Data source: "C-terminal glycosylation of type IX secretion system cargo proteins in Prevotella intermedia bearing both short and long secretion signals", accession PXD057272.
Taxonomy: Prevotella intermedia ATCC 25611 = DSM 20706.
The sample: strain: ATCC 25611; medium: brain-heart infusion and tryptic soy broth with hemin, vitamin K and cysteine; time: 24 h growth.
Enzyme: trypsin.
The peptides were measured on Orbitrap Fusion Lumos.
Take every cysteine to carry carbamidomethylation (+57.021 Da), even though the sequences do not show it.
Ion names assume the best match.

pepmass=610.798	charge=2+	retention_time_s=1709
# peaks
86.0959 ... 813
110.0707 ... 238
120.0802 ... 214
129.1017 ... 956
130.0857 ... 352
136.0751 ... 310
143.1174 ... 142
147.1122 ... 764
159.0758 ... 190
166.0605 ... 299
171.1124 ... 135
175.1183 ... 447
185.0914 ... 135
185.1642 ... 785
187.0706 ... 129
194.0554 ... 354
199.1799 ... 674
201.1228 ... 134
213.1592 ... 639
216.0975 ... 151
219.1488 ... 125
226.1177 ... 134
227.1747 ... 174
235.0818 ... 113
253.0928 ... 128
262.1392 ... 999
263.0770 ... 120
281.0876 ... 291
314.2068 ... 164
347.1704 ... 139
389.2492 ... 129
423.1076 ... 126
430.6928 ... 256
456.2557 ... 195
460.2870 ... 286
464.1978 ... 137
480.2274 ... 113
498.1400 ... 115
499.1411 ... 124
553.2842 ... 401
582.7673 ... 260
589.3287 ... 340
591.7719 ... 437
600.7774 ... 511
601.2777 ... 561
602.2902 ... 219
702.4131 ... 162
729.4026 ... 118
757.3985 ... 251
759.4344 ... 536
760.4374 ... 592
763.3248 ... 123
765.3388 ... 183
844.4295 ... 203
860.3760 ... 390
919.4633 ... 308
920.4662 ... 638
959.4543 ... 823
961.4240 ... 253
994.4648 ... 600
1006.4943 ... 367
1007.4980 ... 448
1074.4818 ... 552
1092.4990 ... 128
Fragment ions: y1 147.1122, y2 262.1392, y4 464.1978, y7 765.3388, y10^2+ 553.2842, b2 187.0706, b4 456.2557, b7 757.3985, b8 844.4295, b9 959.4543, b9^2+ 480.2274, b10 1074.4818, y1-H2O 129.1017, y1-NH3 130.0857, a2 159.0758, a7 729.4026, p-NH3^2+ 602.2902, immonium L/I 86.0959, immonium F 120.0802
Match: DALRGPFSDDK (high)
Molecular formula: C52H81N15O19; Calculated mass: 1219.5833 Da; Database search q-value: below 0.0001